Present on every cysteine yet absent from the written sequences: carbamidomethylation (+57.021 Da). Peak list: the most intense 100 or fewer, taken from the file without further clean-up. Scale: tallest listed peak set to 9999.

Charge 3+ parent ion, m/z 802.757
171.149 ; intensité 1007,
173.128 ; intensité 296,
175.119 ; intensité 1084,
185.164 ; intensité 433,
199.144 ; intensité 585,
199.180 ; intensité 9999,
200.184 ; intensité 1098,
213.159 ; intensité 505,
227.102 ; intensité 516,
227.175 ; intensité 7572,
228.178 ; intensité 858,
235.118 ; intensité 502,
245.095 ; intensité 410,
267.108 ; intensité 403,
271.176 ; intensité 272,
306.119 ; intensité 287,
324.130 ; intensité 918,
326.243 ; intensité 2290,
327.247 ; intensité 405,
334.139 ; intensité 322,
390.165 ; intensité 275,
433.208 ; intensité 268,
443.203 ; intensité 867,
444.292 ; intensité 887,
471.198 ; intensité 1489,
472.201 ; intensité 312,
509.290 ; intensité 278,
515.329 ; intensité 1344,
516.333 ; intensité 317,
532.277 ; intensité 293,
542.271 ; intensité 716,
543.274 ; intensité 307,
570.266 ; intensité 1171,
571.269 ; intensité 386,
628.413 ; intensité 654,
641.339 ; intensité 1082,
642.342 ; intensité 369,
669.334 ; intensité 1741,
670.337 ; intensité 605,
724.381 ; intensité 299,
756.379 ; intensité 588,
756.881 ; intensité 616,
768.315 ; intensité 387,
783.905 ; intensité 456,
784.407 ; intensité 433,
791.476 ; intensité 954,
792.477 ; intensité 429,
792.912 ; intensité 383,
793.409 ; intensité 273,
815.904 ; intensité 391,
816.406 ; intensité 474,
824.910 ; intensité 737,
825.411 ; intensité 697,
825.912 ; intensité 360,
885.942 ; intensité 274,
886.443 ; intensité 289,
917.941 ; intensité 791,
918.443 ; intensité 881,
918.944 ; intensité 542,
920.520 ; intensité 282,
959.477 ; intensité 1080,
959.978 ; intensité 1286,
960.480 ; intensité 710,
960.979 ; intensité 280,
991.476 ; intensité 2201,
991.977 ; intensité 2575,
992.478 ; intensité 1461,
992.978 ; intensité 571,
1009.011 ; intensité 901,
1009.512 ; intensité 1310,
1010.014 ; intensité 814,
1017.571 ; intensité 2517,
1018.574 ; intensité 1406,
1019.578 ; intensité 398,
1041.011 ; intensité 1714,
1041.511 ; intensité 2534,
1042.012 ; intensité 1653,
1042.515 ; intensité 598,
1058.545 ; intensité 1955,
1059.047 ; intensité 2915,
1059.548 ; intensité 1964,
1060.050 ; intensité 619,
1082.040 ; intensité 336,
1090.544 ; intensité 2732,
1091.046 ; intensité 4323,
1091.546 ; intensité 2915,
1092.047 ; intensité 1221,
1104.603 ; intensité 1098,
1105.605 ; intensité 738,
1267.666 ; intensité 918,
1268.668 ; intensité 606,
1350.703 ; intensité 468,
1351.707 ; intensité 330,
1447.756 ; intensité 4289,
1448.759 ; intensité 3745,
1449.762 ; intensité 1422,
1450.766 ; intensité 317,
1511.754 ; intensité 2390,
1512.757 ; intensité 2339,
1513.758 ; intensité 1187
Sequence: LIVVFGEHPM[Oxidation]YSPEYIAGVIR (confidence 0.99)
Modifications: oxidation on M10
Elemental formula: C113H172N26O30S
Explained intensity: 92%
Bonds covered: 15 of 20
Organism: Coprothermobacter proteolyticus
Measured neutral mass: 2405.249 Da
Interpreted peaks: 171.149 VV-CO internal, 175.119 y1, 185.164 IV-CO internal, 199.144 VV internal, 199.180 a2, 200.184 a2 isotope, 213.159 IV internal, 227.102 PE internal, 227.175 b2, 228.178 b2 isotope, 235.118 HP internal, 245.095 PM[Oxidation] internal, 267.108 EH internal, 271.176 y2-NH3, 306.119 GEH-H2O internal, 324.130 GEH internal, 326.243 b3, 327.247 b3 isotope, 334.139 FGE internal, 390.165 PEY internal, 433.208 VFGE internal, 444.292 y4, 471.198 FGEH internal, 472.201 FGEH internal isotope, 509.290 y9++, 515.329 y5, 516.333 y5 isotope, 628.413 y6, 724.381 y13-CH4SO++, 756.379 y13++, 756.881 y13++ isotope, 791.476 y7, 792.477 y7 isotope, 792.912 y14-CH4SO++, 793.409 y14-CH4SO++ isotope, 815.904 y14-H2O++, 816.406 y14-H2O++ isotope, 824.910 y14++, 825.411 y14++ isotope, 825.912 y14++ 2nd isotope, 885.942 y16-CH4SO++, 886.443 y16-CH4SO++ isotope, 917.941 y16++, 918.443 y16++ isotope, 918.944 y16++ 2nd isotope, 920.520 y8, 959.477 y17-CH4SO++, 959.978 y17-CH4SO++ isotope, 960.480 y17-CH4SO++ 2nd isotope, 960.979 y17-CH4SO++ 3rd isotope, 991.476 y17++, 991.977 y17++ isotope, 992.478 y17++ 2nd isotope, 992.978 y17++ 3rd isotope, 1009.011 y18-CH4SO++, 1009.512 y18-CH4SO++ isotope, 1010.014 y18-CH4SO++ 2nd isotope, 1017.571 y9, 1018.574 y9 isotope, 1019.578 y9 2nd isotope, 1041.011 y18++, 1041.511 y18++ isotope, 1042.012 y18++ 2nd isotope, 1042.515 y18++ 3rd isotope, 1058.545 y19-CH4SO++, 1059.047 y19-CH4SO++ isotope, 1059.548 y19-CH4SO++ 2nd isotope, 1060.050 y19-CH4SO++ 3rd isotope, 1082.040 y19-NH3++, 1090.544 y19++, 1091.046 y19++ isotope, 1091.546 y19++ 2nd isotope, 1092.047 y19++ 3rd isotope, 1104.603 y10, 1105.605 y10 isotope, 1267.666 y11, 1268.668 y11 isotope, 1350.703 y12-CH4SO, 1351.707 y12-CH4SO isotope, 1447.756 y13-CH4SO, 1448.759 y13-CH4SO isotope, 1449.762 y13-CH4SO 2nd isotope, 1450.766 y13-CH4SO 3rd isotope, 1511.754 y13, 1512.757 y13 isotope, 1513.758 y13 2nd isotope

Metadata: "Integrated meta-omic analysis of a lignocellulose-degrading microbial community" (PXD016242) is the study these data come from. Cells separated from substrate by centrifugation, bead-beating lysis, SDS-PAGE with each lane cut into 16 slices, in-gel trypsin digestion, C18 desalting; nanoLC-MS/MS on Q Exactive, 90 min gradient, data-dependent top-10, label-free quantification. Sample details: organism: SEM1b microbial consortium (Ruminiclostridium thermocellum, Coprothermobacter proteolyticus, Methanothermobacter thermautotrophicus and others); material: cells from culture; medium: spruce cellulose medium; time: 18 h. The digest was prepared with trypsin. Spectra were recorded on Q Exactive using HCD fragmentation.